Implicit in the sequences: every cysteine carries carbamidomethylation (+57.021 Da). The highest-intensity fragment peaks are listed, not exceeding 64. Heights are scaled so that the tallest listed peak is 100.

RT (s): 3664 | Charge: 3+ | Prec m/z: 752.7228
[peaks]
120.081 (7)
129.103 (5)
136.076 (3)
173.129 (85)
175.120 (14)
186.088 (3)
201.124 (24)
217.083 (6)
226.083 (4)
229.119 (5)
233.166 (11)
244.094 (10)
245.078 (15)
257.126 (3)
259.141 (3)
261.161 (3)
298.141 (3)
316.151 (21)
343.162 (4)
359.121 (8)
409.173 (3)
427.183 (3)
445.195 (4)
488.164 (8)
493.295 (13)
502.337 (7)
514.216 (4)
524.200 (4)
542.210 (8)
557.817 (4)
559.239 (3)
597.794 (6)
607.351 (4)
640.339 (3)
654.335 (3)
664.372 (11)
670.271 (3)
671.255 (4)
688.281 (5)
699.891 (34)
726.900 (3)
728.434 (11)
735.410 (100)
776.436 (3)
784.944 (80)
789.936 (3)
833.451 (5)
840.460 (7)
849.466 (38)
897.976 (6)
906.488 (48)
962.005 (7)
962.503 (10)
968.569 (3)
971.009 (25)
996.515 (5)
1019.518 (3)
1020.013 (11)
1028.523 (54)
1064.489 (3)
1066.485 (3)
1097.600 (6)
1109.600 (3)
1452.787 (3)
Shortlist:
#1 SLDENEVAANVETRPELITR [confident]
Modifications: none | Formula: C94H158N28O36 | Monoisotopic mass: 2255.1394 Da | Error: +3.2 ppm | Intensity explained: 91% | Cleavages seen: 14 of 19 | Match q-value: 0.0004
Ions assigned: 173.129 [a2], 175.120 [y1], 186.088 [int AN], 201.124 [b2], 217.083 [int DE-CO], 226.083 [int EN-H2O], 229.119 [int LD], 244.094 [int EN], 245.078 [int DE], 257.126 [int AAN], 259.141 [y2-NH3], 298.141 [b3-H2O], 316.151 [b3], 343.162 [int NEV], 359.121 [int DEN], 427.183 [b4-H2O], 445.195 [b4], 488.164 [int DENE], 493.295 [y8^2], 502.337 [y4], 542.210 [b5-NH3], 557.817 [y9^2], 559.239 [b5], 607.351 [y10^2], 664.372 [y11^2], 670.271 [b6-H2O], 671.255 [b6-NH3], 688.281 [b6], 699.891 [y12^2], 726.900 [y13-NH3^2], 728.434 [y6], 735.410 [y13^2], 776.436 [y14-NH3^2], 784.944 [y14^2], 840.460 [y15-H2O^2], 849.466 [y15^2], 897.976 [y16-NH3^2], 906.488 [y16^2], 962.005 [y17-H2O^2], 962.503 [y17-NH3^2], 971.009 [y17^2], 1019.518 [y18-H2O^2], 1020.013 [y18-NH3^2], 1028.523 [y18^2], 1097.600 [y9-NH3], 1452.787 [y13-NH3]

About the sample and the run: Digestion was done with trypsin. Setup: Orbitrap Fusion Lumos, HCD.